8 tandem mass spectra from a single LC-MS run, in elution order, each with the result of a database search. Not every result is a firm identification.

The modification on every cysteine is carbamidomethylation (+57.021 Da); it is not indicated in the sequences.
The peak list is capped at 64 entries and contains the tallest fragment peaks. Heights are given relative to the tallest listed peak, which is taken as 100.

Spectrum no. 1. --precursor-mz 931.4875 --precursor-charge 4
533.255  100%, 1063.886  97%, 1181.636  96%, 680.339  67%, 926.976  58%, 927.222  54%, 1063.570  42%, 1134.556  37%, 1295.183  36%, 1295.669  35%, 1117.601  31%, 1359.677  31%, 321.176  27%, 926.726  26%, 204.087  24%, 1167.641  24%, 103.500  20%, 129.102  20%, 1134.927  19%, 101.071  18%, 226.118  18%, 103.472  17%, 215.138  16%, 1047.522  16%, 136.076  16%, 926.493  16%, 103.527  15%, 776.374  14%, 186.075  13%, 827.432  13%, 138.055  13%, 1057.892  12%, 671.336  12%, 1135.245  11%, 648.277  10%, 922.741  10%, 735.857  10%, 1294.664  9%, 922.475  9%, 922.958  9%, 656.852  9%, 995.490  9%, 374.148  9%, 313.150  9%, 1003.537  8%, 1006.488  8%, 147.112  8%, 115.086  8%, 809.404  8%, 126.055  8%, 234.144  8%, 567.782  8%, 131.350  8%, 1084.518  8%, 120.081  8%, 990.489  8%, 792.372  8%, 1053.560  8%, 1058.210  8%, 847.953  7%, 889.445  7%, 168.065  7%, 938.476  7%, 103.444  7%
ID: MNQLLSRTPALSPQRPLTTQQPQSGTLKDPDSSK as its M+2 isotope
Conf.: probable
Close rivals: none
Molecular formula: C157H266N48O54S
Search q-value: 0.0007
Protein: Synapsin-2 (SYN2, Q92777)
Annotation:
  101.07 immonium Q
  129.10 y1-H2O+
  147.11 y1+
  215.14 int(LT)
  226.12 int(PQ)
  234.14 y2+
  313.15 int(SPQ)
  321.18 y3+
  374.15 b3+
  533.26 y5+
  567.78 y11++
  648.28 y6+
  656.85 b12++
  671.34 y13-H2O++
  680.34 y13++
  735.86 y14-NH3++
  776.37 y7+
  889.45 y8+
  926.49 y26+++
  926.73 precursor-NH3++++
  926.98 precursor-NH3++++ M+1
  927.22 precursor-NH3++++ M+2
  1047.52 y10+
  1053.56 b19++
  1063.57 b29+++
  1117.60 b20++
  1134.56 y11+
  1181.64 b21++
  1295.67 b12-NH3+
  1359.68 y13+

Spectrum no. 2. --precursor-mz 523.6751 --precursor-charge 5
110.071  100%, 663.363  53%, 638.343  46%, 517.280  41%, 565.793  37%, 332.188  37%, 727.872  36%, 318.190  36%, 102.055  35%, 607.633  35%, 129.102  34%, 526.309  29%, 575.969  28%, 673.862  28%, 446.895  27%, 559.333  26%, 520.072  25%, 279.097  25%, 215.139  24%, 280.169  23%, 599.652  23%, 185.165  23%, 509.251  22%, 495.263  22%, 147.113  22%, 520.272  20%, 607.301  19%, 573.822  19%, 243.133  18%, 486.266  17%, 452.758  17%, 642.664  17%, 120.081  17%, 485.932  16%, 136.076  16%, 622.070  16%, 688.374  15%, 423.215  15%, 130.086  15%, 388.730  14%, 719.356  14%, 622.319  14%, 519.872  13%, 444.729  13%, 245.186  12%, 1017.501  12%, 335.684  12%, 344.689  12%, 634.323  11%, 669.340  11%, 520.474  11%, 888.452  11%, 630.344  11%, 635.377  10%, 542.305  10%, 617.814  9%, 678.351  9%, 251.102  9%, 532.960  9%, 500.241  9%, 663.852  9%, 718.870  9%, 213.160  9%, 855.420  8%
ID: RLQQHIQELEAHLEAEEGARQK as its M+1 isotope
Conf.: confident
Close rivals: none
Molecular formula: C110H181N37O37
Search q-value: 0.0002
Protein: Myosin-14 (MYH14, Q7Z406)
Annotation:
  102.06 immonium E
  110.07 immonium H
  129.10 y1-H2O+
  130.09 y1-NH3+
  147.11 y1+
  215.14 int(EL-CO)
  243.13 int(EL)
  280.17 y5++
  332.19 b5++
  335.68 y6-H2O++
  344.69 y6++
  388.73 b6++
  423.22 y11+++
  444.73 y8++
  446.90 y12+++
  452.76 b7++
  495.26 b12+++
  500.24 y9-H2O++
  509.25 y9++
  517.28 b8++
  519.87 precursor-H2O^5
  520.07 precursor-NH3^5
  520.27 precursor-NH3^5 M+1
  520.47 precursor-NH3^5 M+2
  526.31 b4+
  532.96 b13+++
  542.31 y5-NH3+
  559.33 y5+
  565.79 y10++
  573.82 b9++
  575.97 b14+++
  599.65 b15+++
  634.32 y11++
  635.38 a5+
  638.34 b10++
  642.66 b16+++
  663.36 b5+
  673.86 b11++
  688.37 y6+
  855.42 y15++
  888.45 y8+
  1017.50 y9+

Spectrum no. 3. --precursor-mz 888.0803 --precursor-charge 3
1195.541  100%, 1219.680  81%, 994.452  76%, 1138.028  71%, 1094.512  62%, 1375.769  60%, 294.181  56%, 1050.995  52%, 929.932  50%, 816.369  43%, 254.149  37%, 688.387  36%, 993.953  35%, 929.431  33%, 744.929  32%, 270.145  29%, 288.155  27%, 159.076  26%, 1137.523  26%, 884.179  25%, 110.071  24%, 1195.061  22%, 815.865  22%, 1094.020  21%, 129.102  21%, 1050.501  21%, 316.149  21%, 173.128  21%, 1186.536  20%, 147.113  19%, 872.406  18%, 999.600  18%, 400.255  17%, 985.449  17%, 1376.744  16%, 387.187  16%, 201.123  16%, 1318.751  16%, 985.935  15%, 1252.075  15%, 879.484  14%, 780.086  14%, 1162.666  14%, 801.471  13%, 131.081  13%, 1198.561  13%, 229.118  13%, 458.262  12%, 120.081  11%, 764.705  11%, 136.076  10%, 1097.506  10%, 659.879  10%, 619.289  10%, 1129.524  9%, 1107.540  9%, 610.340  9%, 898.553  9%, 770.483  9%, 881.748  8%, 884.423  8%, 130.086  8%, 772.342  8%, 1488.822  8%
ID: ASIDSSLENLSTASSRSQSNSEDFK as its M+2 isotope
Conf.: likely
Close rivals: ASIDSSLEN(deam)LSTASSRSQSNSEDFK as its M+1 isotope (unlikely)
A deamidated peptide is hard to tell from a heavier isotope of the unmodified one.
Protein: Ras GTPase-activating protein nGAP (RASAL2, Q9UJF2)
Annotation for the leading candidate:
  120.08 immonium F
  129.10 y1-H2O+
  130.09 y1-NH3+
  131.08 a2+
  147.11 y1+
  159.08 b2+
  254.15 b3-H2O+
  270.15 int(SSL-H2O)
  288.16 int(SSL)
  294.18 y2+
  316.15 int(SID)
  387.19 b4+
  772.34 y14++
  815.87 y15++
  816.37 y15++ M+1
  872.41 y16++
  881.75 precursor-NH3+++
  929.43 y17++
  929.93 y17++ M+1
  985.45 y18-NH3++
  993.95 y18++
  994.45 y18++ M+1
  1050.50 y19++
  1051.00 y19++ M+1
  1094.02 y20++
  1094.51 y20++ M+1
  1137.52 y21++
  1138.03 y21++ M+1
  1186.54 y22-NH3++

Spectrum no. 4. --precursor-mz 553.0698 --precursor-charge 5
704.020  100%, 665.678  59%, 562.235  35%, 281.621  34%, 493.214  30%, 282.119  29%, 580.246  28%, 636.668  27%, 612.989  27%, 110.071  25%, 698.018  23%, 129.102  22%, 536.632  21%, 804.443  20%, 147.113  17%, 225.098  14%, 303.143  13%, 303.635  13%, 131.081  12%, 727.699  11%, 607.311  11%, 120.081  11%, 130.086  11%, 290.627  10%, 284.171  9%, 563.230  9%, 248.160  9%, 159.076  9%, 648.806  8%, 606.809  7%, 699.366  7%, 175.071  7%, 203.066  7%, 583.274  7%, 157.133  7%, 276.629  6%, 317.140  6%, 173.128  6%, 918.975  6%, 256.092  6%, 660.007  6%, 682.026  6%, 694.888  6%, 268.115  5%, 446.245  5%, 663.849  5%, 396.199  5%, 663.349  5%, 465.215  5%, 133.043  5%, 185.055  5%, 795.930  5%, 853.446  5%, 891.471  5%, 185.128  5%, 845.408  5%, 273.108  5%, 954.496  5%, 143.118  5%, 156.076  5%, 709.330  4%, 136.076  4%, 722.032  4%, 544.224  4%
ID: HSGPNSADSANDGFVRLRGLPFGCTK as its M+1 isotope
Conf.: confident
Close rivals: none
Molecular formula: C117H182N38O38S
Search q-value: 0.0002
Protein: Heterogeneous nuclear ribonucleoprotein F (HNRNPF, P52597)
Annotation:
  110.07 immonium H
  120.08 immonium F
  129.10 y1-H2O+
  130.09 y1-NH3+
  131.08 int(SA-CO)
  133.04 immonium C(cam)
  147.11 y1+
  159.08 int(SA)
  175.07 int(DS-CO)
  185.06 int(DS-H2O)
  203.07 int(DS)
  225.10 b2+
  248.16 y2+
  281.62 b6-H2O++
  282.12 b3+
  290.63 b6++
  317.14 b7-H2O++
  465.22 y4+
  493.21 b5+
  536.63 y14+++
  562.24 b6-H2O+
  563.23 int(PFGCT)
  580.25 b6+
  612.99 y16+++
  636.67 y17+++
  665.68 y18+++
  704.02 y19+++
  709.33 y6+
  727.70 y20+++
  795.93 y14-NH3++
  804.44 y14++
  853.45 y15-NH3++
  918.98 y16++
  954.50 y17++

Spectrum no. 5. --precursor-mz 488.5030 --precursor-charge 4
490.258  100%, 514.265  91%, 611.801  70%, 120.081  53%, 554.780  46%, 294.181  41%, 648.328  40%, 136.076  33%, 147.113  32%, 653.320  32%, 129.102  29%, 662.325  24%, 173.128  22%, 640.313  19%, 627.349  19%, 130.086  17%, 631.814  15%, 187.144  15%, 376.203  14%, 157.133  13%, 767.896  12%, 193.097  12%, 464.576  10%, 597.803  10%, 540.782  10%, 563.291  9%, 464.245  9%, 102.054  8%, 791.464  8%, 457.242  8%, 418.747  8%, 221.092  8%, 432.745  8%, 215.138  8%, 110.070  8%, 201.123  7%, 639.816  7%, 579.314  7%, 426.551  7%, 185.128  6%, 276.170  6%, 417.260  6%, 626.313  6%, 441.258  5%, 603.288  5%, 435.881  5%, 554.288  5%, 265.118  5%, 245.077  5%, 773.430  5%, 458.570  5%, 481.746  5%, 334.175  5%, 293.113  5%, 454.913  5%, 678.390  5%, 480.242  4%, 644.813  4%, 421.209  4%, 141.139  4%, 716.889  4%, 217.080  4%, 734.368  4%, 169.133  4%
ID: RRYFQLDENTIGYFK as its M+1 isotope
Conf.: confident
Close rivals: none
Molecular formula: C90H132N24O25
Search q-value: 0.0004
Protein: Pleckstrin homology domain-containing family A member 1 (PLEKHA1, Q9HB21)
Annotation:
  102.05 immonium E
  120.08 immonium F
  129.10 y1-H2O+
  130.09 y1-NH3+
  136.08 immonium Y
  147.11 y1+
  187.14 int(TI-CO)
  193.10 int(GY-CO)
  215.14 int(TI)
  217.08 int(DE-CO)
  221.09 int(GY)
  245.08 int(DE)
  276.17 y2-H2O+
  294.18 y2+
  334.18 int(IGY)
  376.20 b5++
  432.75 b6++
  457.24 y3+
  481.75 b7-NH3++
  490.26 b7++
  514.27 y4+
  554.78 b8++
  603.29 b9-NH3++
  611.80 b9++
  627.35 y5+
  653.32 b10-H2O++
  662.33 b10++
  734.37 b5-NH3+

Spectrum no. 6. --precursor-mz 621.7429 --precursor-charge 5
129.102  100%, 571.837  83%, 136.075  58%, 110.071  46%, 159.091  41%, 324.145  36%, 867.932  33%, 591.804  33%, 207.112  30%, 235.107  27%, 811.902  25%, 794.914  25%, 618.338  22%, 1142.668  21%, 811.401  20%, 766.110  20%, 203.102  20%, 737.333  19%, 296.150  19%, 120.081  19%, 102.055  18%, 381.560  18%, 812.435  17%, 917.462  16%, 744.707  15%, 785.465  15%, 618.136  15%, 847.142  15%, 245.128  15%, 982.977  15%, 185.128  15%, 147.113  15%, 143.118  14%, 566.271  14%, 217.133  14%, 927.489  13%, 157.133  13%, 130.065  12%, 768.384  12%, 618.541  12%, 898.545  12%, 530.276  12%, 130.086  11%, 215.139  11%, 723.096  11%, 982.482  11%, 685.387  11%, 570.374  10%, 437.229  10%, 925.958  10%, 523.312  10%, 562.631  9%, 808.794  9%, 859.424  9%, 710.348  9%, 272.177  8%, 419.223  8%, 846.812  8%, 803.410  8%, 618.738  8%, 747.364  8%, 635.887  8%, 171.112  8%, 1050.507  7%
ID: HWLENGAEIQRTGLEVKPFITNPRAVK as its M+1 isotope
Conf.: confident
Close rivals: none
Molecular formula: C140H223N41O39
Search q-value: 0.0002
Protein: Aspartoacylase (ASPA, P45381)
Annotation:
  102.06 immonium E
  110.07 immonium H
  120.08 immonium F
  129.10 y1-H2O+
  130.09 y1-NH3+
  143.12 int(GL-CO)
  147.11 y1+
  159.09 immonium W
  171.11 int(GL)
  215.14 int(IT)
  217.13 int(PF-CO)
  245.13 int(PF)
  296.15 a2+
  324.15 b2+
  381.56 y10+++
  419.22 b3-H2O+
  437.23 b3+
  523.31 y9++
  566.27 b4+
  570.37 y5+
  571.84 y10++
  618.14 precursor-NH3^5
  618.34 precursor-NH3^5 M+1
  618.54 precursor-NH3^5 M+2
  618.74 precursor-NH3^5 M+3
  635.89 y11++
  723.10 y19+++
  737.33 b6+
  766.11 y20+++
  785.47 y7+
  803.41 b14++
  808.79 y22+++
  846.81 y23+++
  847.14 y23+++ M+1
  859.42 b15-NH3++
  867.93 b15++
  898.55 y8+
  917.46 b16++
  1050.51 b9+
  1142.67 y10+

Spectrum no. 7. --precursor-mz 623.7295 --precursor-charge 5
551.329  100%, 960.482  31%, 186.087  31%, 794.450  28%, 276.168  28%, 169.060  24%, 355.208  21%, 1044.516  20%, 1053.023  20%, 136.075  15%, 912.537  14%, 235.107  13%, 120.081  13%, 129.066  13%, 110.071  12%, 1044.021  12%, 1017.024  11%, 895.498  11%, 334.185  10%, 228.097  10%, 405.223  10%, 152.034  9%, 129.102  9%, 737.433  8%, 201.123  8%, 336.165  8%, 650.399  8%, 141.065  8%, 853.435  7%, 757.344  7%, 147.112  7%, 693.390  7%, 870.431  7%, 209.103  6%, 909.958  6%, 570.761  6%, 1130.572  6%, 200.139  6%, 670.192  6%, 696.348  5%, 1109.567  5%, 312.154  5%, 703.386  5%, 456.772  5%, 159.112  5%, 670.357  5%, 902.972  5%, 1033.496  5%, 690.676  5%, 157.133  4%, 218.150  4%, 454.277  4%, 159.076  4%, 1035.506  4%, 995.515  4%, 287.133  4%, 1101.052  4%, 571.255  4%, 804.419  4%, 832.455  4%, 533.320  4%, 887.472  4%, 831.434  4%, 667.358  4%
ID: GQTFRLPSGQYLQREEVDLTGSVPVHAK as its M+2 isotope
Conf.: confident
Close rivals: none
Molecular formula: C137H218N40O43
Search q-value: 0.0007
Protein: Leucine--tRNA ligase, mitochondrial (LARS2, Q15031)
Annotation:
  110.07 immonium H
  120.08 immonium F
  129.10 y1-H2O+
  136.08 immonium Y
  141.07 int(TG-H2O)
  147.11 y1+
  159.08 int(TG)
  169.06 b2-NH3+
  186.09 b2+
  200.14 y2-H2O+
  201.12 y2-NH3+
  209.10 int(HA)
  218.15 y2+
  276.17 y5++
  287.13 b3+
  334.19 int(PVH)
  355.21 y3+
  405.22 int(TFR)
  454.28 y4+
  551.33 y5+
  650.40 y6+
  667.36 y13-H2O++
  703.39 b6+
  737.43 y7+
  794.45 y8+
  887.47 b8+
  895.50 y9+
  995.52 b17++
  1044.02 b18-H2O++
  1044.52 b18-NH3++
  1053.02 b18++
  1101.05 b19-NH3++
  1109.57 b19++

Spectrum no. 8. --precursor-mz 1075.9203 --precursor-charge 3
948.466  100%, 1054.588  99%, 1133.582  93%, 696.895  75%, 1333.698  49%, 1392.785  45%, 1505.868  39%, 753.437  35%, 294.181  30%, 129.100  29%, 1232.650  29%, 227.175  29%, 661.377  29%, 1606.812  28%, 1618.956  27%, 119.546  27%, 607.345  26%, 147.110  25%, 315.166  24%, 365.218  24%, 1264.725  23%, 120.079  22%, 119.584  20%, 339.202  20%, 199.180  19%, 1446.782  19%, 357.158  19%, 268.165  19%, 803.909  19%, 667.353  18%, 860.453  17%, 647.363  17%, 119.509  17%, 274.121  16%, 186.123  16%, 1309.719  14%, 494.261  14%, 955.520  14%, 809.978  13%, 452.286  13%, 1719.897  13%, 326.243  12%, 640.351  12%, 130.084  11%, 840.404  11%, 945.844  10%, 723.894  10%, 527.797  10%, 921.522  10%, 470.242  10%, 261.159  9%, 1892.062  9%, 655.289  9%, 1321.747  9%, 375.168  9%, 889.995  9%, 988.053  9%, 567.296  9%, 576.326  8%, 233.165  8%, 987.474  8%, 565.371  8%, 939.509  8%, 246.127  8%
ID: ILVAEGTRDVPIGAIICITVGKPEDIEAFK as its M+1 isotope
Conf.: confident
Close rivals: none
Molecular formula: C145H242N36O44S
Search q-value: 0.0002
Protein: Dihydrolipoyllysine-residue acetyltransferase component of pyruvate dehydrogenase complex, mitochondrial (DLAT, P10515)
Annotation:
  120.08 immonium F
  130.08 y1-NH3+
  147.11 y1+
  186.12 int(GK)
  199.18 a2+
  227.18 b2+
  246.13 int(IC-CO)
  268.17 int(PIG)
  274.12 int(IC)
  294.18 y2+
  326.24 b3+
  339.20 int(PIGA)
  357.16 int(CIT-H2O)
  365.22 y3+
  375.17 int(CIT)
  452.29 int(PIGAI)
  494.26 y4+
  527.80 b10++
  565.37 int(PIGAII)
  567.30 y10++
  576.33 b11++
  607.35 y5+
  655.29 int(PEDIEA)
  661.38 b13++
  667.35 y12++
  696.90 b14++
  723.89 y13++
  753.44 b15++
  803.91 y14++
  809.98 b16++
  860.45 y15++
  890.00 b17++
  948.47 y8+
  955.52 b9+
  988.05 b19-H2O++
  1054.59 b10+
  1133.58 y10+
  1232.65 y11+
  1264.73 b12+
  1309.72 b25++
  1321.75 b13+
  1333.70 y12+
  1392.79 b14+
  1446.78 y13+
  1505.87 b15+
  1606.81 y14+
  1618.96 b16+
  1719.90 y15+
  1892.06 b18+

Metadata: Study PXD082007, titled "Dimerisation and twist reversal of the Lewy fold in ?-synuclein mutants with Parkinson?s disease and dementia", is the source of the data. Origin (species): Homo sapiens. Recorded for this sample: material: brain; extract: sarkosyl-insoluble fraction; method: label-free LC-MS/MS, Q Exactive Plus. Cleaved with trypsin. Fragmentation type: HCD.